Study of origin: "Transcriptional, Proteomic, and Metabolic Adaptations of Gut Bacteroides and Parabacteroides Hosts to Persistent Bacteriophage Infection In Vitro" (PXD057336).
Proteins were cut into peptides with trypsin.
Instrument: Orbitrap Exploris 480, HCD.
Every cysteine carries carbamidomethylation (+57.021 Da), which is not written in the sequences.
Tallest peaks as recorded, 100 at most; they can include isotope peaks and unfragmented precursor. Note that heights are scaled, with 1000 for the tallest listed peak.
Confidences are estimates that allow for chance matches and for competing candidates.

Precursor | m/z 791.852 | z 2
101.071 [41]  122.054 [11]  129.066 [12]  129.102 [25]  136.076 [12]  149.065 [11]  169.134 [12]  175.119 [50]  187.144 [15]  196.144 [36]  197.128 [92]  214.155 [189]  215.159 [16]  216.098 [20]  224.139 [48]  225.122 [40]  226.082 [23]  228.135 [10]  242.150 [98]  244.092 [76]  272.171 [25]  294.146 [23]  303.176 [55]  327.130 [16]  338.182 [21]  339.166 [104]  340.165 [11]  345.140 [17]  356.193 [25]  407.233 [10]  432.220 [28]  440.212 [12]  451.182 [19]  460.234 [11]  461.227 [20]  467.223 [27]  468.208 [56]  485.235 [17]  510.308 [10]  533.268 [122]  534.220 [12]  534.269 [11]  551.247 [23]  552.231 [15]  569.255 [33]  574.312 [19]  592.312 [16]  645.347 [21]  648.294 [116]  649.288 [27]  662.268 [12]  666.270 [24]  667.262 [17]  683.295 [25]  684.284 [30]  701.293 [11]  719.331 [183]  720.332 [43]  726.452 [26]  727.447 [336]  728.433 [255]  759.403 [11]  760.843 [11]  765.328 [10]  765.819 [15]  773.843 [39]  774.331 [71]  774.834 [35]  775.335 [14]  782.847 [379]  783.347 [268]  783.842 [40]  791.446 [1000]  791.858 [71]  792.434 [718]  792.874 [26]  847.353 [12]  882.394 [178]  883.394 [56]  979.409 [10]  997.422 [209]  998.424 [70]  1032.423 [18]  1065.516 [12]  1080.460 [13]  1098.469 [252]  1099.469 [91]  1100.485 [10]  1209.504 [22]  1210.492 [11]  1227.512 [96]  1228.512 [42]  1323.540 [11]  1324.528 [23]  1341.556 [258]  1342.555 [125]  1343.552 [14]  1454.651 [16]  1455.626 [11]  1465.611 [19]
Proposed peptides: {"QLNETDYADTEQR": "confident, 99%"}
Chemical formula: C64H99N19O28
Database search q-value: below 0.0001
Measured neutral mass: 1581.689 Da
Order not fixed by the main ion series: none
Identified fragments:
101.071	a1
136.076	Imm-Y
175.119	y1
214.155	a2
215.159	a2 M+1
216.098	internal-NE-CO
224.139	b2-H2O
225.122	b2-NH3
226.082	internal-NE-H2O
228.135	internal-LN
242.150	b2
244.092	internal-NE
303.176	y2
327.130	internal-NET-H2O
338.182	b3-H2O
339.166	b3-NH3
345.140	internal-NET
356.193	b3
432.220	y3
451.182	internal-TDYA
467.223	b4-H2O
468.208	b4-NH3
485.235	b4
533.268	y4
534.269	y4 M+1
569.255	b5-NH3
648.294	y5
683.295	b6-H2O
684.284	b6-NH3
719.331	y6
720.332	y6 M+1
782.847	precursor-H2O++
783.347	precursor-H2O++ M+1
783.842	precursor-H2O++ M+2
847.353	b7-NH3
882.394	y7
883.394	y7 M+1
979.409	y8-H2O
997.422	y8
998.424	y8 M+1
1032.423	b9-H2O
1080.460	y9-H2O
1098.469	y9
1099.469	y9 M+1
1209.504	y10-H2O
1210.492	y10-NH3
1227.512	y10
1228.512	y10 M+1
1323.540	y11-H2O
1324.528	y11-NH3
1341.556	y11
1342.555	y11 M+1
1343.552	y11 M+2
1454.651	y12